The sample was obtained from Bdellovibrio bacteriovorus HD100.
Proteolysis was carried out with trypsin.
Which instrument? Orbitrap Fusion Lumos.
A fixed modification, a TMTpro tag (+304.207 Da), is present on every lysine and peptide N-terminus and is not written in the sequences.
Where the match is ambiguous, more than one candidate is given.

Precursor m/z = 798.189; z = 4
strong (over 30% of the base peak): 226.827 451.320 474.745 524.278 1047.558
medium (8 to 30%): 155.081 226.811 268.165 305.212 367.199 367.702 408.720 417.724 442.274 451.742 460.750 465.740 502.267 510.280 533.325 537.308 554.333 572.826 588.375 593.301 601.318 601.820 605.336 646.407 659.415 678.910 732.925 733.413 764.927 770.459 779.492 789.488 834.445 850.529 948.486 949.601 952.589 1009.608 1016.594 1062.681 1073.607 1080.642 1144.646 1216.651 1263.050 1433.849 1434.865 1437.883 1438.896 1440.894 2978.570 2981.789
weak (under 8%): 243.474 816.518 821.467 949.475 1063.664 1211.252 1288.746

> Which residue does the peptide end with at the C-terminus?
Lysine (K)

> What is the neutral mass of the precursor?
Applying (m/z − 1.00728) × 4 yields 3188.727 Da.

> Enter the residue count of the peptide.
24 residues in total.

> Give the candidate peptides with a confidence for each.
HYQTNVPGIYAIGDVIAGPM(ox)LAHK, probability 99%

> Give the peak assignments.
155.08 internal-PG; 268.17 internal-PGI; 305.21 tag ion; 367.20 b3++; 408.72 b4-H2O++; 417.72 b4++; 442.27 b1; 451.32 y1; 465.74 b5-H2O++; 474.75 b5++; 502.27 internal-PGIYA; 524.28 b6++; 537.31 y7++; 572.83 y8++; 588.38 y2; 601.32 b8++; 601.82 b8++ isotope; 605.34 b2; 659.42 y3; 732.93 y12-CH4SO++; 764.93 y12++; 821.47 y13++; 834.45 b4; 948.49 b5; 952.59 y6-CH4SO; 1009.61 y7-CH4SO; 1016.59 y6; 1047.56 b6; 1073.61 y7; 1080.64 y8-CH4SO; 1144.65 y8
Likely also present: LDLVASLQK (2+), giving 533.33 b2; 646.41 b3; 779.49 y4; 816.52 b5; 850.53 y5; 949.60 y6; 1062.68 y7